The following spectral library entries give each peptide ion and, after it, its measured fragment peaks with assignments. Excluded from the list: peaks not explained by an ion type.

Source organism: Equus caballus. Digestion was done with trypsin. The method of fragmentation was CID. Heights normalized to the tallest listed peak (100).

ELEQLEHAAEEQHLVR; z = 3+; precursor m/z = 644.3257
BEGIN PEAKS
84.0435 : 40 "immonium E-H2O"
86.0953 : 32 "immonium L/I"
101.0703 : 17 "immonium Q"
102.0547 : 35 "a1"
110.0698 : 31 "immonium H"
175.1188 : 22 "y1"
215.1369 : 68 "a2"
225.1230 : 5 "b2-H2O"
262.6736 : 14 "y4++"
274.1861 : 12 "y2"
318.1785 : 6 "y5-NH3++"
326.6939 : 15 "y5++"
338.1429 : 16 "int EHA"
387.2774 : 7 "y3"
455.7338 : 7 "y7++"
482.2200 : 14 "b4-H2O"
500.2286 : 8 "b4"
517.7750 : 10 "y9-H2O++"
524.3255 : 33 "y4"
526.7698 : 7 "y9++"
595.3054 : 32 "y10++"
613.3203 : 11 "b5"
638.3185 : 100 "precursor-H2O+++"
652.3895 : 31 "y5"
716.3707 : 21 "y12++"
716.8688 : 28 "y12++ iso1"
771.3905 : 6 "y13-H2O++"
771.8876 : 17 "y13-NH3++"
780.3956 : 10 "y13++"
780.9023 : 17 "y13++ iso1"
829.4095 : 8 "b14++"
844.9150 : 26 "y14++"
1052.5518 : 7 "y9"
1189.5892 : 7 "y10"
END PEAKS
Confidence: almost certain